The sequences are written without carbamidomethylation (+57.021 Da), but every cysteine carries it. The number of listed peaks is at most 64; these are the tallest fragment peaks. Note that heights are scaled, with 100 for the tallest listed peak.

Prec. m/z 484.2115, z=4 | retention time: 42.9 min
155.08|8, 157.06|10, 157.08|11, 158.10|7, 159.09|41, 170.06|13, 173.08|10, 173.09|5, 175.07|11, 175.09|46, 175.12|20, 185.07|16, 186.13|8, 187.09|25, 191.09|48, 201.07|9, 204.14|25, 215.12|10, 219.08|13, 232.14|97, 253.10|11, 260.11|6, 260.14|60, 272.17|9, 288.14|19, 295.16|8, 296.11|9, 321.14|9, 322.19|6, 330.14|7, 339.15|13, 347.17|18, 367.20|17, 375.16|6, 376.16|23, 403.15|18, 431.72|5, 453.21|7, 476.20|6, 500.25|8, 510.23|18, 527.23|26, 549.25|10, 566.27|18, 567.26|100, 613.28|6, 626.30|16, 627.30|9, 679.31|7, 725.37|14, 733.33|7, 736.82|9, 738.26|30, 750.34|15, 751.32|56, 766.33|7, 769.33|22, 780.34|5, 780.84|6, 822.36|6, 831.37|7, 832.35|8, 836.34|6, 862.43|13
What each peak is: 204.14 (y2); 367.20 (y3); 527.23 (y4); 626.30 (y5); 725.37 (y6); 862.43 (y7); 431.72 (y7^2+); 500.25 (y8^2+); 679.31 (y11^2+); 453.21 (y11^3+); 736.82 (y12^2+); 780.34 (y13^2+); 288.14 (b2); 186.13 (y2-18); 549.25 (y9-17^2+); 613.28 (y10-18^2+); 260.14 (a2); 159.09 (imm W); 780.84 (y13^2+ isotope)
Suggested sequence: TWSSDNEDHHVVCYGK
Confidence: 0.99
Could also be: none
Precursor error: +5.6 ppm
Cleavages seen: 11 of 15
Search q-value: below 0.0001
Species: Bombyx mori
Order not shown by the fragments: T1-W2, N6-D8, G15-K16

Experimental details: This one is from Bombyx mori. Conditions of this sample: material: whole animal; time: egg, freshly laid (white); stage: egg. The protease used was trypsin. MS instrument: Orbitrap Exploris 480 | fragmentation: HCD.